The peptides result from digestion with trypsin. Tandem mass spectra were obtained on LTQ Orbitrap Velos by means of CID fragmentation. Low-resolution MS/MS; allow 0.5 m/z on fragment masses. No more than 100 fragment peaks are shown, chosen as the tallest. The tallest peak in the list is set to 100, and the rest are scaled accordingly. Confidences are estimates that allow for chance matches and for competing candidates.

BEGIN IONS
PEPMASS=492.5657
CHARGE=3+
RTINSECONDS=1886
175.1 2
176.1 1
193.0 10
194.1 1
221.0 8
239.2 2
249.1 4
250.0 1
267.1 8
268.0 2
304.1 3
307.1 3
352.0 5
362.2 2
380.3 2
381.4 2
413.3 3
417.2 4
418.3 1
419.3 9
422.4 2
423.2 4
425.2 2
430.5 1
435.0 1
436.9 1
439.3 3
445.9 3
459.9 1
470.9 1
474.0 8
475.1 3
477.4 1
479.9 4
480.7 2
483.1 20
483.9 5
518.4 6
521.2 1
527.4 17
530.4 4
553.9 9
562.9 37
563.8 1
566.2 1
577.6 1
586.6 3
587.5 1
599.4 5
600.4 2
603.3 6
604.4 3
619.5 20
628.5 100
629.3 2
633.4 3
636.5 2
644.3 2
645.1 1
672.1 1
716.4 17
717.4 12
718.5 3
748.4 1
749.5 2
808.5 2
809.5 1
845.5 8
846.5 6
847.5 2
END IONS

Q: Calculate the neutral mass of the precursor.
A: 1474.675 Da, which is the difference m/z − 1.00728 multiplied by 3.

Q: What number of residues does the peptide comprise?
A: It contains 12 residues.

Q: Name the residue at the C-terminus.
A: Arginine (R)

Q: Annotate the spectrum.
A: a2+ (193.0), b2+ (221.0), y2+ (304.1), y3+ (417.2), y3+ isotope (418.3), y10+++ (419.3), b4+ (423.2), y7++ (445.9), b8++ (479.9), y8++ (527.4), b9++ (530.4), y9-H2O++ (553.9), y9++ (562.9), y10-H2O++ (619.5), y10++ (628.5), y5+ (633.4)

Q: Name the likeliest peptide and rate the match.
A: GYMAYEKDTLER - high, 99%